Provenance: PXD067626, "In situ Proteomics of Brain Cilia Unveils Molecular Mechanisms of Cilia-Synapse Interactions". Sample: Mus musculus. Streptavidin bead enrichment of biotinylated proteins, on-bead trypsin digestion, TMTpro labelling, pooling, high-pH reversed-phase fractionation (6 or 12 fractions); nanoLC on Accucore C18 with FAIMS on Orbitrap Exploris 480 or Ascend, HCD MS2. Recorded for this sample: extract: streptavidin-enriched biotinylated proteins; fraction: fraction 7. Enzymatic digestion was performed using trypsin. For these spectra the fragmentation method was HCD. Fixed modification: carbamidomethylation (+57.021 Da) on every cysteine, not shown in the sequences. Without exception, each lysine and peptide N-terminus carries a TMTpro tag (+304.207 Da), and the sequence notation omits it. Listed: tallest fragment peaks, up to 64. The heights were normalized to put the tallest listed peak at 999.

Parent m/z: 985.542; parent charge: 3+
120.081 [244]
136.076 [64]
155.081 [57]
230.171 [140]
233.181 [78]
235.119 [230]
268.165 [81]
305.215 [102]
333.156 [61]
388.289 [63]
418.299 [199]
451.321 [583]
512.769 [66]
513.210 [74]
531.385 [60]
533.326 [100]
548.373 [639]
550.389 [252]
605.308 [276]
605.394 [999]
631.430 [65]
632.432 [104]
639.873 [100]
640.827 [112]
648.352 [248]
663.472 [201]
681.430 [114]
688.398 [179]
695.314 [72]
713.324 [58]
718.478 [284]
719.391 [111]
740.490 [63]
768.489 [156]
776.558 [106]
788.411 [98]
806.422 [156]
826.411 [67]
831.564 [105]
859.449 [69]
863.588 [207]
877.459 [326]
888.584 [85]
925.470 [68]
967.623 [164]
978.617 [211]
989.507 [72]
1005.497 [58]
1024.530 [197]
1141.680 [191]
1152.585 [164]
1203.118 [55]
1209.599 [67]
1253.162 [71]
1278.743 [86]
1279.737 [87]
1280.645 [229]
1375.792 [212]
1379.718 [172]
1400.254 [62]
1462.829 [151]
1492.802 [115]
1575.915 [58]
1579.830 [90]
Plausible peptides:
1. LDN(deam)ASAFQGAVISPHYDSLLVK, very strong
Modifications: deamidation on N3 | Backbone bonds with an ion: 21 of 21 | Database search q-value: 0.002 | Observed mass: 2953.604 Da | Order not fixed by the main ion series: none
Assignments: 451.321 (y1), 877.459 (b6), 550.389 (y2), 648.352 (b3), 120.081 (immonium F), 235.119 (int. PH), 1280.645 (b10), 1375.792 (y9), 978.617 (y6), 863.588 (y5), 663.472 (y3), 418.299 (b1), 1024.530 (b7), 1141.680 (y7), 688.398 (y9^2), 1379.718 (b11), 1152.585 (b8), 806.422 (b5), 1462.829 (y10), 1492.802 (b12), 719.391 (b4), 776.558 (y4), 305.215 (whole tag), 639.873 (y8^2), 533.326 (b2), 788.411 (b5-H2O), 1579.830 (b13), 1279.737 (y8 iso1), 1278.743 (y8), 513.210 (int. PHYD), 859.449 (b6-H2O), 1209.599 (b9), 136.076 (immonium Y), 333.156 (int. FQG), 713.324 (int. PHYDSL), 1575.915 (y11), 1203.118 (b20^2)